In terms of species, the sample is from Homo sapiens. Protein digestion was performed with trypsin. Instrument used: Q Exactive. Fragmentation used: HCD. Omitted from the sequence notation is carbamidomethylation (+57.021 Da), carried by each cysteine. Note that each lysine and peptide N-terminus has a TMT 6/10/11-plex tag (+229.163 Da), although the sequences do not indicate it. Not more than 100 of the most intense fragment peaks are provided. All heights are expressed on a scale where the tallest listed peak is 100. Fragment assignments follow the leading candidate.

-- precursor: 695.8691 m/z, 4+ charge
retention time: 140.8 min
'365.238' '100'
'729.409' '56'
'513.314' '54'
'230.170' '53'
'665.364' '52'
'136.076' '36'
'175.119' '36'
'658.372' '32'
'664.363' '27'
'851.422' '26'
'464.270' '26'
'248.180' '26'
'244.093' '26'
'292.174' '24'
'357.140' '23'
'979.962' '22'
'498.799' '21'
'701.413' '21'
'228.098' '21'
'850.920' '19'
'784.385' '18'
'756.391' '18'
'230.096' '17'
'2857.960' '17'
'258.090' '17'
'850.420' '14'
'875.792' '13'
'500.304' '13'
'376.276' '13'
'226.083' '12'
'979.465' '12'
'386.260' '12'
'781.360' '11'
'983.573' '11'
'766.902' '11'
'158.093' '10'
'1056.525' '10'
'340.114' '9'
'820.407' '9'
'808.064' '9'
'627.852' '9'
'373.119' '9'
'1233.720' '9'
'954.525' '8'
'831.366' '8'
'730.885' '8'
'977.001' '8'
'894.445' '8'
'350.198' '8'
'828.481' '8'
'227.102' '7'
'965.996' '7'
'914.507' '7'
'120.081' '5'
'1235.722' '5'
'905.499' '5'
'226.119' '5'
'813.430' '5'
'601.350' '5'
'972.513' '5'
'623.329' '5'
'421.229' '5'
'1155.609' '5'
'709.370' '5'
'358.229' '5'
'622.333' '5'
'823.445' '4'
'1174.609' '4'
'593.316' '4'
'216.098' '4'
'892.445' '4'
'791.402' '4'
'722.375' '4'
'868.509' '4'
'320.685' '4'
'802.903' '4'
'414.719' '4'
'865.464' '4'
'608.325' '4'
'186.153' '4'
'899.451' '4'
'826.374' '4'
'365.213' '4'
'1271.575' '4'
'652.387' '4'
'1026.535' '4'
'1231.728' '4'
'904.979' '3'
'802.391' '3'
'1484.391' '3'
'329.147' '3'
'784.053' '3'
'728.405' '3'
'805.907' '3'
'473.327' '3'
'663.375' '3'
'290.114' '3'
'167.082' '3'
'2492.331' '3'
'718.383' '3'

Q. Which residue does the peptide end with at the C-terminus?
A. The residue is proline (P).

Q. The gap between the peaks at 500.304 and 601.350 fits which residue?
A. That is a gap of 101.046, so it matches threonine (T) (residue mass 101.048).

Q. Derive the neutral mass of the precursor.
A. Subtract 1.00728 from the m/z and multiply the result by 4: 2779.447 Da.

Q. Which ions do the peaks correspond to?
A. 136.08 (immonium Y); 226.12 (y2-18); 227.10 (y2-17); 230.17 (tag ion); 386.26 (b2); 500.30 (b3); 601.35 (b4); 627.85 (y9^2); 658.37 (b5); 701.41 (a6); 729.41 (b6); 766.90 (y11^2); 813.43 (b19^3); 823.45 (y12^2); 828.48 (b7); 868.51 (y6-18); 899.45 (b15^2); 904.98 (y13^2); 954.53 (b9-18); 977.00 (y15^2); 983.57 (y7); 1026.54 (y16^2)

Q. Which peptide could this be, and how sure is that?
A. GVNTGAVGSYIYDRDPEGKVQP (secure, 99%)

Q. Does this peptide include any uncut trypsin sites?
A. Missed cleavage count: 2; located after R14 and K19.